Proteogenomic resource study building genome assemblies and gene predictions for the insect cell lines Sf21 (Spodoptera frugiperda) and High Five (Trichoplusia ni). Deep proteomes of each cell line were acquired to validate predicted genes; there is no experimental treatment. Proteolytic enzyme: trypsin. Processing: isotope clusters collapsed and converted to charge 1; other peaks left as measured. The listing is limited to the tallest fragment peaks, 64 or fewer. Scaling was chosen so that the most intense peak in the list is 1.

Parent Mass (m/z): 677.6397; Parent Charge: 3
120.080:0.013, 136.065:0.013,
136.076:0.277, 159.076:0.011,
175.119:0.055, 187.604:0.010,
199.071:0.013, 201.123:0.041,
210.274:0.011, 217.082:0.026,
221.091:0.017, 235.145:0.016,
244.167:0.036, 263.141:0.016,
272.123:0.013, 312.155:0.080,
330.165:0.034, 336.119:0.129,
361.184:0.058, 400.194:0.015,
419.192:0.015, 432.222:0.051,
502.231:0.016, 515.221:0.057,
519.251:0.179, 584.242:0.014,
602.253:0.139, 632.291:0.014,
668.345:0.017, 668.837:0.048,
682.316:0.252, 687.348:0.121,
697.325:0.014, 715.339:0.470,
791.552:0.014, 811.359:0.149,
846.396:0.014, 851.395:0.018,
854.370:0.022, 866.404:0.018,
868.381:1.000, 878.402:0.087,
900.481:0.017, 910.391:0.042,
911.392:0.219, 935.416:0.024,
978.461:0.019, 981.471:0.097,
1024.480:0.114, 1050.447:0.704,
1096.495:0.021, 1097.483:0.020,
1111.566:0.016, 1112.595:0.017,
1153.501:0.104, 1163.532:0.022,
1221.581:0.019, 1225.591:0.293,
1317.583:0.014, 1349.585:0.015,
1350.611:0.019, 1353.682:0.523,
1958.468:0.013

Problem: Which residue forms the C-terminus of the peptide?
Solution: That is arginine (R).

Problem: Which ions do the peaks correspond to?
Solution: 136.076 Y immonium, 159.076 int(SA), 175.119 y(1), 201.123 int(SI), 221.091 int(YG), 336.119 int(YGD), 361.184 y(3), 400.194 b(4), 432.222 y(4), 502.231 y(5)-NH3, 515.221 b(5), 519.251 y(5), 584.242 b(6)-H2O, 602.253 b(6), 682.316 y(6), 687.348 a(7), 697.325 b(7)-H2O, 715.339 b(7), 811.359 y(7), 868.381 y(8), 878.402 b(8), 935.416 b(9), 981.471 y(9), 1050.447 b(10), 1096.495 y(10), 1163.532 b(11)

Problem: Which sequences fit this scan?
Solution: GRADDSIYGDIGEYSAGER
Certainty: secure

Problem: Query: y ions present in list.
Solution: y1, y3, y4, y5, y6, y7, y8, y9 and y10.

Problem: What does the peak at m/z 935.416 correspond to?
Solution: What appears at m/z 935.416 is b(9), namely the first 9 residues (GRADDSIYG), charge 1+.

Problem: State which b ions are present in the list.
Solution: b4, b5, b6, b7, b8, b9, b10 and b11.

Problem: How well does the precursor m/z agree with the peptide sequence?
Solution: Since the calculated m/z is 677.6399, the error works out to -0.2 ppm.